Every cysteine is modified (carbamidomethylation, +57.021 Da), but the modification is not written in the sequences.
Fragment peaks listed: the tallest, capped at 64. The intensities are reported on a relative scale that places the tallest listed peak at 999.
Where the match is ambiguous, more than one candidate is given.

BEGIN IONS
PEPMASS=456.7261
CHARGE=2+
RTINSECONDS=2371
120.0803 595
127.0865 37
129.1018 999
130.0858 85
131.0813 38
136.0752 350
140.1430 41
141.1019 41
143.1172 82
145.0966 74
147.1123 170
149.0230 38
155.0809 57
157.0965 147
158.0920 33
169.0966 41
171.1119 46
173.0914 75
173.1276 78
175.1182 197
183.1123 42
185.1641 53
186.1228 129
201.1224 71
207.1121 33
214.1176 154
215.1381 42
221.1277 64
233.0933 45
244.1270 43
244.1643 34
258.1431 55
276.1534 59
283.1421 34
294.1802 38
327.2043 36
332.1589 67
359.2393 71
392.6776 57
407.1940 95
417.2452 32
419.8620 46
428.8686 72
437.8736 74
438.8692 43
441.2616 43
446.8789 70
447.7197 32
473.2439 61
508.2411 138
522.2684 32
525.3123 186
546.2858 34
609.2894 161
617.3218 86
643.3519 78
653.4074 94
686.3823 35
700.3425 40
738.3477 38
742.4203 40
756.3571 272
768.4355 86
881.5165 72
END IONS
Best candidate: GVFTTMEK - 99%
Mods: none
Chemical formula: C40H65N9O13S
Calculated monoisotopic mass: 911.4423 Da
Precursor mass error: -5.0 ppm
Explained intensity: 46%
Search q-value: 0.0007
Cleavage: one end was not made by the enzyme
Marked peaks: 120.0803 is F immonium; 129.1018 is a2; 130.0858 is y1-NH3; 147.1123 is y1; 157.0965 is b2; 233.0933 is internal-TM; 258.1431 is y2-H2O; 276.1534 is y2; 407.1940 is y3; 447.7197 is precursor-H2O 2+; 508.2411 is y4; 609.2894 is y5; 738.3477 is y6-H2O; 756.3571 is y6

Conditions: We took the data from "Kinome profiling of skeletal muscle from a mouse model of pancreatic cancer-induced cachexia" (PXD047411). Sample source (organism): Mus musculus. Conditions of this sample: strain: C57BL/6J; material: quadriceps muscle; extract: multiplexed kinase inhibitor bead enrichment. Protease for the digest: trypsin. Instrument and fragmentation method: Q Exactive HF, HCD.